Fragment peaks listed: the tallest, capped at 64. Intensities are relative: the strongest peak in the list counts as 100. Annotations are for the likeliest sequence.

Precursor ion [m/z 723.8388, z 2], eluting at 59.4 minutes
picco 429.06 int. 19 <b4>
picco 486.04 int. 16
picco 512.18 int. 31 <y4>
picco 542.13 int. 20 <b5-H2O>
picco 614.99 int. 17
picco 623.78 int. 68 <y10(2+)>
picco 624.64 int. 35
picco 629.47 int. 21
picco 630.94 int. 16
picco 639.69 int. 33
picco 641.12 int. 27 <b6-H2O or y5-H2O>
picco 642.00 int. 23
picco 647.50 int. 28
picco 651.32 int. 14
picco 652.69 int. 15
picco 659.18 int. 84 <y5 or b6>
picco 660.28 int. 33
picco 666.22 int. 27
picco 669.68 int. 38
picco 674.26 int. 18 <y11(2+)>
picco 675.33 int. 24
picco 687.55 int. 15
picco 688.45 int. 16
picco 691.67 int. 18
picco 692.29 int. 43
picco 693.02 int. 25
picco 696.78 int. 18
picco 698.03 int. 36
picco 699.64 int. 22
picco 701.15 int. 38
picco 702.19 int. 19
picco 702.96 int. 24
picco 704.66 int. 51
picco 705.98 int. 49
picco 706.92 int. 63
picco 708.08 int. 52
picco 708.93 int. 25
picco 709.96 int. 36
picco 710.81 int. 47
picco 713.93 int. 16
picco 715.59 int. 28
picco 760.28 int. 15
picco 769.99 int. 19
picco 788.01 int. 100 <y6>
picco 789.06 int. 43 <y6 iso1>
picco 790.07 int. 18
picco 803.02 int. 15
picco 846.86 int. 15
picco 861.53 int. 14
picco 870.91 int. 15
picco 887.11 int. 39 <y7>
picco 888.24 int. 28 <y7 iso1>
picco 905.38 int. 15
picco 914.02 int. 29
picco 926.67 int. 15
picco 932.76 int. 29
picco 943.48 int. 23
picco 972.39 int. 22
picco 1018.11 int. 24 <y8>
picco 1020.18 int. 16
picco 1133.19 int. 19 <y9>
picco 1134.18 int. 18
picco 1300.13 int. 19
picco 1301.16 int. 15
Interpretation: VTIDMVEM[+15.9949]M[+15.9949]FAK
Estimated confidence: near certain, 98%
Elemental formula: C62H103N13O20S3
Calculated monoisotopic mass: 1445.6604 Da
Precursor mass error: +1.8 ppm
Share of listed intensity explained: 29%
Bond coverage: 7 of 11
Observed mass: 1445.663 Da
Order not fixed by the main ion series: E7-M8, M9-K12

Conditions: Enzymatic digestion was performed using trypsin. The data were collected using CID fragmentation. The fragment scans are low resolution (about ±0.5 m/z).